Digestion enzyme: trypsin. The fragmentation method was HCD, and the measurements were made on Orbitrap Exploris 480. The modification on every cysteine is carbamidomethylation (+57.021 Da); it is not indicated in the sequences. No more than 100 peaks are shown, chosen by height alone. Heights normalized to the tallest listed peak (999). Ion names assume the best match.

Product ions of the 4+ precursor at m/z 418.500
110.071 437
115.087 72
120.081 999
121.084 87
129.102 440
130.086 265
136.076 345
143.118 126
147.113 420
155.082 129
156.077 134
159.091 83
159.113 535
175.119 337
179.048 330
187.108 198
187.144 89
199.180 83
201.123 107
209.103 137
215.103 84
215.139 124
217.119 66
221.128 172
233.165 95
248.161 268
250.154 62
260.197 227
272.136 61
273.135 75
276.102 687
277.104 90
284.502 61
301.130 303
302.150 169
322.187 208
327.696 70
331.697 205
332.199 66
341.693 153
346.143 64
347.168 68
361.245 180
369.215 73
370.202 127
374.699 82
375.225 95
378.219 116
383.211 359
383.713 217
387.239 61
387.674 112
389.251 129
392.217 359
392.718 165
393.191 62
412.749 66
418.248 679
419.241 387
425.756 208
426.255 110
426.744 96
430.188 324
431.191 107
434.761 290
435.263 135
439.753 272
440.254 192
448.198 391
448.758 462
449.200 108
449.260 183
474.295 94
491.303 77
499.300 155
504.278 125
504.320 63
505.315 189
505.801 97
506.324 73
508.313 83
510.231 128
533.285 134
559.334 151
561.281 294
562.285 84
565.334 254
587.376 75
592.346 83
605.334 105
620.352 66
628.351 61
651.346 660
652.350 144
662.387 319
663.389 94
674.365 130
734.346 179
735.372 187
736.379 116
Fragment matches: 120.08 imm(F) | 448.76 b7++ | 129.10 y1-H2O | 110.07 imm(H) | 147.11 y1 | 383.21 b6-H2O++ | 392.22 b6++ | 136.08 imm(Y) | 662.39 y6 | 439.75 b7-H2O++ | 248.16 y2 | 130.09 y1-NH3 | 565.33 y5 | 383.71 b6-H2O++ M+1 | 331.70 y6++ | 440.25 b7-H2O++ M+1 | 449.26 b7++ M+1 | 361.25 y3 | 302.15 internal-PGF | 392.72 b6++ M+1 | 341.69 b5++ | 663.39 y6 M+1 | 121.08 imm(F) M+1 | 508.31 y4 | 332.20 y6++ M+1
Match: KRPYHTIIPGFLTK (very high)
PTMs: none
Chemical formula: C80H127N21O18
Bond coverage: 9 of 13
Observed mass: 1669.971 Da
Stretches of unproven order: K1-H5